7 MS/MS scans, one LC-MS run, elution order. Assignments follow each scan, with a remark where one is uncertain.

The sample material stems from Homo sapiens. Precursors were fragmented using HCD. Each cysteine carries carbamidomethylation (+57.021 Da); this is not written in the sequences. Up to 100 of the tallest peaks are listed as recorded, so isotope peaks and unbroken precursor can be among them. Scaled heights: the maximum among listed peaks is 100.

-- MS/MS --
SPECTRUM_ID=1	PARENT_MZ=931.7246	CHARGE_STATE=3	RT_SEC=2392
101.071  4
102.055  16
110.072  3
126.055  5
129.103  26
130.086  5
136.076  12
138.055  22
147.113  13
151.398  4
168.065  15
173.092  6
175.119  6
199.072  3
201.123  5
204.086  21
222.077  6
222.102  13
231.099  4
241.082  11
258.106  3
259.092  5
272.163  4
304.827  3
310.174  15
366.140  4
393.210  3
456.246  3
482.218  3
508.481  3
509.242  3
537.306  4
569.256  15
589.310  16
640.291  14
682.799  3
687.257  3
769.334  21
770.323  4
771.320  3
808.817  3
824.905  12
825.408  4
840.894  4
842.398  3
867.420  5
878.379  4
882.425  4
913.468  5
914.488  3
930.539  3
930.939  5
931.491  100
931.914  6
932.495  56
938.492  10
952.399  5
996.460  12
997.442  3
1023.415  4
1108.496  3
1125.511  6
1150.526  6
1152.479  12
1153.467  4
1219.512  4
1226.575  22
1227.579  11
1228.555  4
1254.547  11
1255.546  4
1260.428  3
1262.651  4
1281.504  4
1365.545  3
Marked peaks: 147.113: y1 +K; 310.174: y2 +Y; 482.218: y4 +GD; 569.256: y5 +S; 640.291: y6 +A; 769.334: y7 +E; 882.425: y8 +L; 996.460: y9 +N; 1125.511: y10 +E; 1254.547: y11 +E; 393.210: b3 +YKT; 952.399: b8; 1023.415: b9 +A; 1152.479: b10 +E; 1281.504: b11 +E; 129.103: y1-H2O; 130.086: y1-NH3; 1108.496: y10-NH3; 682.799: y12-H2O++; 101.071: immonium Q; 102.055: immonium E; 136.076: immonium Y; 1255.546: y11 isotope
Peptide: YKTEGDEEAEEEQEENLEASGDYK as its M+1 isotope, fairly high

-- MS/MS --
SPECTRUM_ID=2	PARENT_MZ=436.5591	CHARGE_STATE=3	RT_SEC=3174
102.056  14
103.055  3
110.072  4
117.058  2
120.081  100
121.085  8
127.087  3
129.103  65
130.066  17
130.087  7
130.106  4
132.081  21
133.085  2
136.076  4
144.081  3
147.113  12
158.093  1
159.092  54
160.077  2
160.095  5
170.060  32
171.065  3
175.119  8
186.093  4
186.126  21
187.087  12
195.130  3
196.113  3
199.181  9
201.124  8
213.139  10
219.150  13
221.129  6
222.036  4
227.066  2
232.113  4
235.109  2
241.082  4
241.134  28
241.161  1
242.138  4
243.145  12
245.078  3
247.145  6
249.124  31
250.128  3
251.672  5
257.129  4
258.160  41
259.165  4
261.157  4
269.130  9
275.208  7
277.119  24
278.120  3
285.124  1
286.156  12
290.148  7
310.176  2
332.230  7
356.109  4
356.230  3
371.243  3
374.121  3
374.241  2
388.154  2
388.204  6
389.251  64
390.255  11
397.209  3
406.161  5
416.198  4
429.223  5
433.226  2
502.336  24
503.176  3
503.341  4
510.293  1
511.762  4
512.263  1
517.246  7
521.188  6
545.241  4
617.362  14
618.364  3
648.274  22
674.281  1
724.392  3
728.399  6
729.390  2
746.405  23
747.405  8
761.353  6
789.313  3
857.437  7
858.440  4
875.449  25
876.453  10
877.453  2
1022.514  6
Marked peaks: 147.113: y1 +K; 275.208: y2 +K; 332.230: y3 +G; 389.251: y4 +G; 195.130: y4++; 502.336: y5 +I; 251.672: y5++; 617.362: y6 +D; 746.405: y7 +E; 875.449: y8 +E; 1022.514: y9 +F; 511.762: y9++; 286.156: b2 +WV; 433.226: b3 +F; 129.103: y1-H2O; 130.087: y1-NH3; 371.243: y4-H2O; 728.399: y7-H2O; 857.437: y8-H2O; 429.223: y8-H2O++; 258.160: a2; 186.126: internal GK; 219.150: internal VF-CO; 227.066: internal ED-H2O; 243.145: internal GGK; 245.078: internal ED; 247.145: internal VF; 249.124: internal FE-CO; 277.119: internal FE; 356.109: internal EED-H2O; 356.230: internal IGGK; 374.121: internal EED; 388.154: internal FEE-H2O; 406.161: internal FEE; 521.188: internal FEED; 102.056: immonium E; 120.081: immonium F; 159.092: immonium W; 121.085: immonium F isotope; 130.106: y1-H2O isotope; 160.095: immonium W isotope; 250.128: internal FE-CO isotope; 259.165: a2 isotope; 278.120: internal FE isotope; 390.255: y4 isotope; 503.341: y5 isotope; 512.263: y9++ isotope; 618.364: y6 isotope; 747.405: y7 isotope; 858.440: y8-H2O isotope; 876.453: y8 isotope; 877.453: y8 2nd isotope
Peptide: WVFEEDIGGKK, high

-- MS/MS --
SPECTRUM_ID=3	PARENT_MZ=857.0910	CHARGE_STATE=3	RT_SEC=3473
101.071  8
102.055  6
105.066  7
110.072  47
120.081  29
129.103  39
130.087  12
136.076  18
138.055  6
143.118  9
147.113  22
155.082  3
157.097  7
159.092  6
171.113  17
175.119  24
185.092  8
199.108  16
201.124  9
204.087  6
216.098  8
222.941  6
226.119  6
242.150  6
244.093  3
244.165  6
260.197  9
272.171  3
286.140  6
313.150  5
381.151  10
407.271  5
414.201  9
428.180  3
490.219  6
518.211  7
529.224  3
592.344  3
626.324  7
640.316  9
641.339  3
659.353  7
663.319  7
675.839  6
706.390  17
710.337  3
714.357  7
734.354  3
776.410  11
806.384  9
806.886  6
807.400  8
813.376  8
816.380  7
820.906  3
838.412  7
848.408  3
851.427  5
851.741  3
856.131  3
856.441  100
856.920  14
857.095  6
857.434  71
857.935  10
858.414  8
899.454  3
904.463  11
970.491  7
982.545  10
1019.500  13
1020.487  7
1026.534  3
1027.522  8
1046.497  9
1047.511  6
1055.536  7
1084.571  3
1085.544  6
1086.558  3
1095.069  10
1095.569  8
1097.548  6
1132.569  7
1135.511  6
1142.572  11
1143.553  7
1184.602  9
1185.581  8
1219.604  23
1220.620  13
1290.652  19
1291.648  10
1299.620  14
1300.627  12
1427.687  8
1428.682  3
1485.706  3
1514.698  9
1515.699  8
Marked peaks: 175.119: y1 +R; 663.319: y5; 776.410: y6 +L; 904.463: y7 +Q; 1019.500: y8 +D; 1132.569: y9 +L; 1219.604: y10 +S; 1290.652: y11 +A; 1427.687: y12 +H; 714.357: y12++; 820.906: y15++ +GVG; 1026.534: y19++; 1095.069: y20++ +H; 244.093: b2 +N[+0.9840]Q; 381.151: b3 +H; 518.211: b4 +H; 816.380: b7 +LNA; 1085.544: b10 +LGV; 1142.572: b11 +G; 640.316: b12++ +H; 675.839: b13++ +A; 734.354: y13-NH3++; 710.337: b14-H2O++; 216.098: a2; 490.219: a4; 851.427: p-NH3+++; 857.095: p+++; 242.150: internal ALG; 101.071: immonium Q; 110.072: immonium H; 1095.569: y20++ isotope; 1291.648: y11 isotope; 1428.682: y12 isotope
Peptide: N[+0.9840]QHHLNALGVGHASLDQLCQVTR, medium; NQ[+0.9840]HHLNALGVGHASLDQLCQVTR, very low
Likely co-fragmented peptide: TPSQDSDYINANFIK [z=2] - 147.113: y1; 199.108: b2; 260.197: y2; 286.140: b3; 414.201: b4; 529.224: b5; 592.344: y5; 706.390: y6; 1184.602: y10; 1299.620: y11

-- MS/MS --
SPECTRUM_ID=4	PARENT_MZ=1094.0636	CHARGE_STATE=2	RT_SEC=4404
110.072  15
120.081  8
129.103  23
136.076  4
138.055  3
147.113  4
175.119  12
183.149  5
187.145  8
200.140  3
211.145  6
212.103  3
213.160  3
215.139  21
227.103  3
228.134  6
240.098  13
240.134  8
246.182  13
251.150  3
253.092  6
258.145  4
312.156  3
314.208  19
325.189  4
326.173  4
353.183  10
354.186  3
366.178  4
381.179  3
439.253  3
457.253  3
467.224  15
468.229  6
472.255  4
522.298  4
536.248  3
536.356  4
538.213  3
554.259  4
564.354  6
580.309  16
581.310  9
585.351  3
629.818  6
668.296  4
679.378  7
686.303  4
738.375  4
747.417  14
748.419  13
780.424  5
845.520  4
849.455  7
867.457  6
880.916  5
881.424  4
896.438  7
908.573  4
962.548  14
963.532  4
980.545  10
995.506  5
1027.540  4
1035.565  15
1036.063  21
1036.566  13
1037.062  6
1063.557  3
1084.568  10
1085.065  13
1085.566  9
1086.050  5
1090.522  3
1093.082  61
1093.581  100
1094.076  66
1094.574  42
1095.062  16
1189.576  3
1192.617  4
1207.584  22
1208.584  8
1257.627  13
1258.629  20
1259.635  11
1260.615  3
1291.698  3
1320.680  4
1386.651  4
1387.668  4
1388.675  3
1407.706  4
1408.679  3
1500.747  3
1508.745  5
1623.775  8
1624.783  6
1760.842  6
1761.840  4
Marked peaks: 246.182: y2 +KV; 522.298: y4 +FE; 738.375: y6 +TD; 896.438: y8 +SA; 995.506: y9 +V; 1207.584: y11 +PD; 1320.680: y12 +L; 1407.706: y13 +S; 1508.745: y14 +T; 1623.775: y15 +D; 1760.842: y16 +H; 880.916: y16++; 215.139: b2 +TI; 314.208: b3 +V; 564.354: b5 +LH; 679.378: b6 +D; 780.424: b7 +T; 867.457: b8 +S; 980.545: b9 +L; 1192.617: b11 +PD; 1291.698: b12 +V; 1189.576: y11-H2O; 849.455: b8-H2O; 962.548: b9-H2O; 187.145: a2; 536.356: a5; 240.134: internal VSA-H2O; 258.145: internal VSA; 312.156: internal PDV; 326.173: internal LPD; 366.178: internal LHD; 467.224: internal LHDT; 110.072: immonium H; 120.081: immonium F; 468.229: internal LHDT isotope; 881.424: y16++ isotope; 1208.584: y11 isotope; 1624.783: y15 isotope; 1761.840: y16 isotope
Peptide: TIVLHDTSLPDVSATDFEKV, high

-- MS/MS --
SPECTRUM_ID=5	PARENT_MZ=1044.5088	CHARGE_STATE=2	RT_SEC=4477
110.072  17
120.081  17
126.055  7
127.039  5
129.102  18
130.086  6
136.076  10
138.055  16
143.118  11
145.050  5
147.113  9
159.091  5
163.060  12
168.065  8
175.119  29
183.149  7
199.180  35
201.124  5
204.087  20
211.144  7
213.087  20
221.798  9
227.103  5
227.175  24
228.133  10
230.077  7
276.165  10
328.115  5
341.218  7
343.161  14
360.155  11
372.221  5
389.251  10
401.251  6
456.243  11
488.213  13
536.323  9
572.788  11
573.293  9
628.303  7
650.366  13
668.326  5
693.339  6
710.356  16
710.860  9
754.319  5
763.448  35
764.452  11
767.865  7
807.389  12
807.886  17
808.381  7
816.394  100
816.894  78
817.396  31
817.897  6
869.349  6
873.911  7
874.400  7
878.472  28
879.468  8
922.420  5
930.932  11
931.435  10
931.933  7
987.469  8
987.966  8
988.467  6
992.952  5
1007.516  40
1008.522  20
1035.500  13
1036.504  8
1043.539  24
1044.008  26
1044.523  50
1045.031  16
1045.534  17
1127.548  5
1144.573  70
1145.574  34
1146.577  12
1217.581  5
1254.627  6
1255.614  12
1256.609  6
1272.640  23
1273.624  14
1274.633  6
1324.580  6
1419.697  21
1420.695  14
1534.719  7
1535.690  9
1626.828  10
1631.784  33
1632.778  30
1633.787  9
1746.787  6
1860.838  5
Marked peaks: 175.119: y1 +R; 276.165: y2 +T; 389.251: y3 +L; 536.323: y4 +F; 650.366: y5 +N; 763.448: y6 +L; 878.472: y7 +D; 1007.516: y8 +E; 1144.573: y9 +H; 572.788: y9++; 1272.640: y10 +Q; 1419.697: y11 +F; 710.356: y11++; 1534.719: y12 +D; 767.865: y12++; 1631.784: y13 +P; 816.394: y13++; 1746.787: y14 +D; 873.911: y14++; 1860.838: y15 +N; 930.932: y15++; 987.469: y16++ +L; 227.175: b2 +IL; 341.218: b3 +N; 456.243: b4 +D; 668.326: b6 +PD; 1324.580: b11; 372.221: y3-NH3; 1127.548: y9-NH3; 1254.627: y10-H2O; 1255.614: y10-NH3; 628.303: y10-NH3++; 807.389: y13-H2O++; 807.886: y13-NH3++; 922.420: y15-NH3++; 199.180: a2; 1035.500: p-NH3++; 1044.008: p++; 213.087: internal DP; 228.133: internal LN; 230.077: internal ND; 328.115: internal DPD; 343.161: internal LND; 360.155: internal PDF; 488.213: internal PDFQ; 754.319: internal PDFQHE; 110.072: immonium H; 120.081: immonium F; 573.293: y9++ isotope; 710.860: y11++ isotope; 764.452: y6 isotope; 808.381: y13-NH3++ isotope; 816.894: y13++ isotope; 817.396: y13++ 2nd isotope; 817.897: y13++ 3rd isotope; 879.468: y7 isotope; 931.435: y15++ isotope; 931.933: y15++ 2nd isotope; 987.966: y16++ isotope; 988.467: y16++ 2nd isotope; 1008.522: y8 isotope; 1145.574: y9 isotope; 1146.577: y9 2nd isotope; 1256.609: y10-NH3 isotope; 1420.695: y11 isotope; 1632.778: y13 isotope; 1633.787: y13 2nd isotope
Peptide: ILNDPDFQHEDLNFLTR as its M+1 isotope, fairly high

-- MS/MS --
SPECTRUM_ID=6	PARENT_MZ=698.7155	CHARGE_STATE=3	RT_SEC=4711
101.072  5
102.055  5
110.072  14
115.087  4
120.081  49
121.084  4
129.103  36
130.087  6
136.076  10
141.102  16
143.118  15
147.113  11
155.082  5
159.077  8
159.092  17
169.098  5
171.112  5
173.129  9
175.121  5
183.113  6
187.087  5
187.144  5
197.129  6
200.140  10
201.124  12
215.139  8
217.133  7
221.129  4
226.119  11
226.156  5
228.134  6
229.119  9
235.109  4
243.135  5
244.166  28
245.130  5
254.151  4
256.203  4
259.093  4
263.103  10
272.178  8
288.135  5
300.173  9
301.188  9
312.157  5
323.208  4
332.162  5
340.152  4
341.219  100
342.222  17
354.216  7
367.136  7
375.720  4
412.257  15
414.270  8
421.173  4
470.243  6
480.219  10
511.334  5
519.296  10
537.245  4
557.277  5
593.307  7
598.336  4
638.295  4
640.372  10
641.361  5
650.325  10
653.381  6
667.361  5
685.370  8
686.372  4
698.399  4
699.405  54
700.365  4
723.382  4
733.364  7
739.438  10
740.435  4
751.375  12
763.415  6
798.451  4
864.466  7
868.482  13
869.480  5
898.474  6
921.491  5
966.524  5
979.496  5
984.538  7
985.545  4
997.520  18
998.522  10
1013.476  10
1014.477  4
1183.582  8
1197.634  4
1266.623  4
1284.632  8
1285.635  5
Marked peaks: 147.113: y1 +K; 244.166: y2 +P; 341.219: y3 +P; 171.112: y3++; 412.257: y4 +A; 511.334: y5 +V; 640.372: y6 +E; 739.438: y7 +V; 868.482: y8 +E; 997.520: y9 +E; 1197.634: y11 +SI; 300.173: b2 +LW; 653.381: b6; 375.720: b7++ +P; 984.538: b9 +FS; 129.103: y1-H2O; 130.087: y1-NH3; 226.156: y2-H2O; 323.208: y3-H2O; 979.496: y9-H2O; 966.524: b9-H2O; 272.178: a2; 226.119: internal PGA; 332.162: internal PFS; 354.216: internal KPGA; 470.243: internal PGAPF; 557.277: internal PGAPFS; 102.055: immonium E; 120.081: immonium F; 159.092: immonium W; 121.084: immonium F isotope; 342.222: y3 isotope; 740.435: y7 isotope; 869.480: y8 isotope; 985.545: b9 isotope; 998.522: y9 isotope
Peptide: LWKPGAPFSIEEVEVAPPK, high

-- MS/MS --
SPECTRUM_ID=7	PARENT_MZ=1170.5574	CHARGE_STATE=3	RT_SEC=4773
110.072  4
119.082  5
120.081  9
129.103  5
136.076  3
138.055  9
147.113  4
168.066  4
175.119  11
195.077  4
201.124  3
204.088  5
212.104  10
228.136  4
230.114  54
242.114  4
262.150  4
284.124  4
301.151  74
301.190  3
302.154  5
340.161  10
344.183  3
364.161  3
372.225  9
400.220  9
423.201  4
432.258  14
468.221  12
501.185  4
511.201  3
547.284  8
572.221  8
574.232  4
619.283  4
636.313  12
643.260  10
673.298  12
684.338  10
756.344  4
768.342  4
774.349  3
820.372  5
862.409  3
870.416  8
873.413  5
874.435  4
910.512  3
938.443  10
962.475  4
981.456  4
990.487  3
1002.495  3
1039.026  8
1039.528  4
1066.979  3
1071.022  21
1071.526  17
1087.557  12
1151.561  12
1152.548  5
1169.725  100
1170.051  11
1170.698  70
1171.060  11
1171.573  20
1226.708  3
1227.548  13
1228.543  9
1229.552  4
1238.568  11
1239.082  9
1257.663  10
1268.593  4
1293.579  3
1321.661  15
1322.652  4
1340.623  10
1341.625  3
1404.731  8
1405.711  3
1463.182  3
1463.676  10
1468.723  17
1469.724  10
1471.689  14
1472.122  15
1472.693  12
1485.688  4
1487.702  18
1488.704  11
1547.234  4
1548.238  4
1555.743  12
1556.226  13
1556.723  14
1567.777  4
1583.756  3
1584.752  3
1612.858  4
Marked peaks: 175.119: y1 +R; 262.150: y2 +S; 432.258: y4 +AV; 547.284: y5 +D; 684.338: y6 +H; 870.416: y7 +W; 1227.548: y10 +NNE; 1340.623: y11 +I; 1487.702: y12 +F; 1471.689: y24++; 1555.743: y26++ +PA; 230.114: b2 +TQ; 301.151: b3 +A; 400.220: b4 +V; 981.456: y8-H2O; 1583.756: y13-NH3; 1066.979: y17-NH3++; 1293.579: y21-NH3++; 1463.182: y24-NH3++; 1547.234: y26-NH3++; 212.104: b2-H2O; 284.124: b3-NH3; 372.225: a4; 228.136: internal IN; 340.161: internal PNQ; 423.201: internal HDAV; 468.221: internal PNQQ; 636.313: internal PAPNQQ; 110.072: immonium H; 120.081: immonium F; 302.154: b3 isotope; 1228.543: y10 isotope; 1229.552: y10 2nd isotope; 1341.625: y11 isotope; 1463.676: y24-NH3++ isotope; 1488.704: y12 isotope; 1584.752: y13-NH3 isotope
Peptide: TQAVPAPNQQPEVFCNQIFINNEWHDAVSR, high